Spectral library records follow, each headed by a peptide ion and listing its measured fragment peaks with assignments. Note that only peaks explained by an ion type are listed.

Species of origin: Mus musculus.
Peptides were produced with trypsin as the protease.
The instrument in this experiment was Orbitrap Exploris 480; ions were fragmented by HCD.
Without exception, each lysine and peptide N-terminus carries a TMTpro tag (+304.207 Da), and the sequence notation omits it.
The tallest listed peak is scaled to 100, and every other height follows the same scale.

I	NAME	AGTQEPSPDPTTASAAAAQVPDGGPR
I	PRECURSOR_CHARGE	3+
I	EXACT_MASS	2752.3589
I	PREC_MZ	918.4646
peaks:
157.0981,4 [int PS-CO] 167.0822,3 [int PS-H2O] 171.1135,5 [int PT-CO] 173.0929,2 [int TA] 175.1197,6 [y1+] 181.0980,5 [int PT-H2O]
185.0928,15 [int PS] 199.1084,8 [int PT] 200.1037,3 [int AQ] 212.1041,2 [int GGP] 213.0880,11 [int PD] 230.1146,3 [int TQ]
255.1459,3 [y2-NH3+] 264.1355,11 [int PSP-H2O] 272.1731,3 [y2+] 282.1460,16 [int PSP] 299.1727,2 [int AQV] 300.1204,2 [int SPD]
300.1566,4 [int PTT] 301.1512,2 [int ASAA] 305.2159,4 [intact tag] 310.1414,2 [int PDP] 329.1947,3 [y3+] 348.2578,2 [a1+]
369.1894,2 [y4-NH3+] 371.1943,2 [int PTTA] 376.2530,14 [b1+] 386.2162,52 [y4+] 397.1733,11 [int PSPD] 411.1891,8 [int EPSP]
433.2754,5 [b2+] 440.2155,5 [int QVPD] 458.2271,3 [int PTTAS] 484.2170,2 [y5-NH3+] 494.2274,7 [int PSPDP] 501.2433,2 [y5+]
511.2540,2 [y11-NH3++] 529.2631,2 [int PTTASA] 534.3229,11 [b3+] 581.2707,10 [y6-NH3+] 598.2966,49 [y6+] 634.3196,2 [y14++]
634.3861,5 [a4+] 644.3706,4 [b4-H2O+] 662.3814,27 [b4+] 697.3646,17 [y7+] 763.4305,11 [a5+] 773.4134,3 [b5-H2O+]
791.4249,100 [b5+] 807.4143,2 [y8-H2O+] 808.3994,5 [y8-NH3+] 825.4240,23 [y8+] 888.4798,6 [b6+] 896.4619,34 [y9+]
947.5162,6 [a7+] 957.4986,11 [b7-H2O+] 967.4991,38 [y10+] 975.5102,47 [b7+] 1038.5366,37 [y11+] 1109.5754,14 [y12+]
1169.5833,4 [b9-H2O+] 1170.5796,6 [b9-H2O+ iso1] 1187.5909,36 [b9+] 1196.6068,24 [y13+] 1267.6455,11 [y14+] 1368.6921,7 [y15+]
1385.6930,3 [b11+] 1469.7449,3 [y16+] 1566.7969,6 [y17+] 1567.7949,8 [y17+ iso1]
Estimated probability: 0.99

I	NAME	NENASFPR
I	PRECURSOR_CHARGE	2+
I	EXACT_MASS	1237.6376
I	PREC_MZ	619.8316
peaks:
120.0817,58 [imm. F] 158.0937,22 [y1-NH3+] 175.1203,43 [y1+] 255.1472,100 [y2-NH3+] 272.1740,51 [y2+] 305.2168,26 [intact tag]
402.2167,12 [y3-NH3+] 419.2607,17 [b1+] 506.2764,18 [y4+] 548.3046,23 [b2+] 577.3145,20 [y5+] 611.3221,9 [p-NH3++]
662.3482,30 [b3+] 674.3306,19 [y6-NH3+] 691.3571,50 [y6+] 705.3908,11 [a4+] 733.3860,20 [b4+] 802.4064,24 [b5-H2O+]
820.4183,64 [b5+] 939.4928,10 [a6+] 949.4778,9 [b6-H2O+] 967.4885,17 [b6+]
Estimated probability: 0.99

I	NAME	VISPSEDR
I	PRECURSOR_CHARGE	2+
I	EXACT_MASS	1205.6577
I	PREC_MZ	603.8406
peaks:
157.1096,2 [y1-H2O+] 158.0935,11 [y1-NH3+] 175.1201,100 [y1+] 273.1216,11 [y2-NH3+] 290.1480,53 [y2+] 296.1259,3 [int PSE-H2O]
305.2160,14 [intact tag] 314.1364,5 [int PSE] 332.1112,3 [int SED] 376.2902,19 [a1+] 402.1643,2 [y3-NH3+] 404.2853,36 [b1+]
429.1638,11 [int PSED] 489.1965,4 [y4-NH3+] 489.3769,3 [a2+] 506.2240,2 [y4+] 517.3704,32 [b2+] 586.2506,21 [y5-NH3+]
586.3918,11 [b3-H2O+] 594.8363,3 [p-H2O++] 595.3361,3 [p-H2O++ iso1] 672.3000,3 [y6-H2O+] 673.2827,10 [y6-NH3+] 690.3085,19 [y6+]
770.4762,6 [b5-H2O+] 788.4884,6 [b5+] 803.3943,23 [y7+] 889.5360,3 [a6+] 917.5330,8 [b6+] 1032.5636,5 [b7+]
Estimated probability: 0.99

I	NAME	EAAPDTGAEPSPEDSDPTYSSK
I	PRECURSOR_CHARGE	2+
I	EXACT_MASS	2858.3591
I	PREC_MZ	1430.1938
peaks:
227.1037,3 [int EP] 305.2161,12 [intact tag] 314.1361,4 [int PDT] 406.2640,8 [a1+] 411.1890,3 [int EPSP] 434.2590,35 [b1+]
442.1953,4 [int PDTGA] 451.3214,20 [y1+] 477.3005,5 [a2+] 505.2963,60 [b2+] 526.2165,5 [int PSPED] 538.3551,19 [y2+]
544.1909,10 [int PEDSD] 548.3397,16 [a3+] 571.2374,11 [int PDTGAE] 576.3338,100 [b3+] 625.3868,33 [y3+] 788.4141,35 [b5+]
788.4528,14 [y4+] 871.4473,3 [b6-H2O+] 889.4643,8 [b6+] 946.4860,11 [b7+] 968.5424,7 [y6-H2O+] 986.5522,100 [y6+]
1017.5199,24 [b8+] 1101.5791,6 [y7+] 1118.5663,4 [a9+] 1119.5779,4 [a9+ iso1] 1146.5643,38 [b9+] 1188.6144,13 [y8+]
1303.6445,9 [y9+] 1512.7217,4 [y11-NH3+] 1529.7424,14 [y11+] 1530.7388,21 [y11+ iso1] 1616.7750,4 [y12+] 1671.7899,4 [b14+]
1713.8232,13 [y13+] 1714.8242,21 [y13+ iso1] 1873.8400,4 [b16+]
Estimated probability: 0.99